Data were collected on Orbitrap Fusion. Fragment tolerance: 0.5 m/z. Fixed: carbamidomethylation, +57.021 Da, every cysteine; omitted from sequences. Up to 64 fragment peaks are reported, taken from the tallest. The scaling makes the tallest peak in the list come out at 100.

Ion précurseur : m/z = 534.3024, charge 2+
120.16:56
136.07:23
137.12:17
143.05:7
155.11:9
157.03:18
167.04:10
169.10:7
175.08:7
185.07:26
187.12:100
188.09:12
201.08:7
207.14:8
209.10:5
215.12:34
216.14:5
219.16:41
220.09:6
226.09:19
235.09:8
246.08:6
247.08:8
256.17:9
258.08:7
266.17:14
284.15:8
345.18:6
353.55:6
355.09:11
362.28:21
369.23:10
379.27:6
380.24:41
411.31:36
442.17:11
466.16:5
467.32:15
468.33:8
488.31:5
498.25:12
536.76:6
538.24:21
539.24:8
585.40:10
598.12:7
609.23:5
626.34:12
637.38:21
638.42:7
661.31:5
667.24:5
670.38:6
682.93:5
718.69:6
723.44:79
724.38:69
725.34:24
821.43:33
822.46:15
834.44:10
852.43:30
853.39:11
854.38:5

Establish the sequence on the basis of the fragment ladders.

Precursor: m/z 534.3024; charge: 2+; neutral mass: 1066.590 Da.

y series, read from the C-terminus, beginning at water plus a proton (19.018):
y? 155.11: +136.09 = an unassigned stretch
y? 380.24: +225.13 = tentatively K/Q + P, order unknown
y? 467.32: +87.08 = S
y? 538.24: +70.92 = A
y? 637.38: +99.14 = V
y? 724.38: +87.00 = S
y? 821.43: +97.05 = P
Going from the last y ion to the whole peptide (MH+): 246.17 = tentatively D + M, or F + V, or M(+15.99) + V, order unknown

Sequence with mass gaps: [246.17]PSVAS[225.13][136.09].

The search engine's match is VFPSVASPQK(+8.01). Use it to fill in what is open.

246.17 Da is VF, whose residues add up to 246.137.
225.13 Da is PQ, whose residues add up to 225.111.
136.09 Da is K(+8.01), whose residues add up to 136.109.
The whole peptide comes to 1066.590 Da, against 1066.590 measured.

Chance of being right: 99%
Peak assignments: {"Imm-F": 120.16, "y1+": 155.11, "a2+": 219.16, "b2+": 247.08, "y2-NH3+": 266.17, "y3-H2O+": 362.28, "y3+": 380.24, "y8++": 411.31, "y4+": 467.32, "y5+": 538.24, "y5+ isotope": 539.24, "y6+": 637.38, "y6+ isotope": 638.42, "b7-H2O+": 670.38, "y7+": 724.38, "y7+ isotope": 725.34, "y8+": 821.43, "y8+ isotope": 822.46}